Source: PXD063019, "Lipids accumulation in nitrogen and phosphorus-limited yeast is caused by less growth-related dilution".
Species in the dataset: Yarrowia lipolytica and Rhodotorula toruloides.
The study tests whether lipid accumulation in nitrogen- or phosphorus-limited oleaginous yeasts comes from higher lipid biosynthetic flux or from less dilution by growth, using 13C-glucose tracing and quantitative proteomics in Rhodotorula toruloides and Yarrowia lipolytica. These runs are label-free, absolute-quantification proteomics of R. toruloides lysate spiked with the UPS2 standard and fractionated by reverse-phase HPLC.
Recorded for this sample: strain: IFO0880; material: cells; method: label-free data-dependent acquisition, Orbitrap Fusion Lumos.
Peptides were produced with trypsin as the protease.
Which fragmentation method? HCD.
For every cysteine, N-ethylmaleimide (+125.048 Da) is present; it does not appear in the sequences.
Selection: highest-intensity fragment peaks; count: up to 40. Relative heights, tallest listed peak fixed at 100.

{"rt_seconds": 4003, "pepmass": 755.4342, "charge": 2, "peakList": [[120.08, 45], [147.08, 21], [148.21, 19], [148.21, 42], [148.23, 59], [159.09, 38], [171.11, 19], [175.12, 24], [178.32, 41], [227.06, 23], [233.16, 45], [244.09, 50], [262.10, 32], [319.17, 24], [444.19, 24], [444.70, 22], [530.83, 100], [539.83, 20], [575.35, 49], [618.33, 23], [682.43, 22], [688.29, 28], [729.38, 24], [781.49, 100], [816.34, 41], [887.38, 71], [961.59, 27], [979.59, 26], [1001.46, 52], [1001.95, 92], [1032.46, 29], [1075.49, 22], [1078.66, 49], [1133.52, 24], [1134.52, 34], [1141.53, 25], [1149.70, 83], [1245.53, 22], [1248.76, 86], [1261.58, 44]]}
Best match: RIVIAEVPTVAVEN (probable, 90%)
Modified residues: none; Formula: C67H116N18O21; Monoisotopic mass: 1508.8562 Da; Explained intensity: 42%; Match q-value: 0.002; Residues the ladder does not order: R1-E6, P8-T9, E13-N14
Peaks accounted for:
m/z 262.10: y2
m/z 729.38: y7
m/z 682.43: b6
m/z 781.49: b7
m/z 979.59: b9
m/z 1078.66: b10
m/z 539.83: b10++
m/z 1149.70: b11
m/z 575.35: b11++
m/z 1248.76: b12
m/z 244.09: y2-H2O
m/z 961.59: b9-H2O
m/z 530.83: b10-H2O++
m/z 171.11: int(VA)